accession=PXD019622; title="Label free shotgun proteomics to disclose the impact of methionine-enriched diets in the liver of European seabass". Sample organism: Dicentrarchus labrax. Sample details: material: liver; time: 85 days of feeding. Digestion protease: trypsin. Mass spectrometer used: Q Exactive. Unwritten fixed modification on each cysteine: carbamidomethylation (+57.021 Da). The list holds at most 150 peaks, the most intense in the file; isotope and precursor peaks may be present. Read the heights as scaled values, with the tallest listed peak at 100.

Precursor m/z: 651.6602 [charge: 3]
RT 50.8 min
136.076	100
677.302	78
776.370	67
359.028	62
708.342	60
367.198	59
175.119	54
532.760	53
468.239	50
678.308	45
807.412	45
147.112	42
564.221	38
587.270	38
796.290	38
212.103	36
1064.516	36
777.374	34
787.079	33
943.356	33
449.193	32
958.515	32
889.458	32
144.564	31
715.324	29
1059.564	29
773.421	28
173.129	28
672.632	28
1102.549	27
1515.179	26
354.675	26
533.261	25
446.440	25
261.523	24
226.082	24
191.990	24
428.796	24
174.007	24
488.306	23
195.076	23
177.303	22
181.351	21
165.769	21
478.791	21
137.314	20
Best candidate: HRSPTEVQELVLDNCR 99%
Mods: only the fixed ones | Formula: C80H133N27O28S | Calculated mass: 1951.9534 Da | Error: +2.7 ppm | Share of listed intensity explained: 40% | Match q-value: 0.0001
Marked peaks: [(175.119, "y1"), (354.675, "b6++"), (449.193, "y3"), (468.239, "b8++"), (532.760, "b9++"), (533.261, "b9++ M+1"), (564.221, "y4"), (677.302, "y5"), (678.308, "y5 M+1"), (708.342, "b6"), (776.370, "y6"), (777.374, "y6 M+1"), (807.412, "b7"), (889.458, "y7"), (1064.516, "b9")]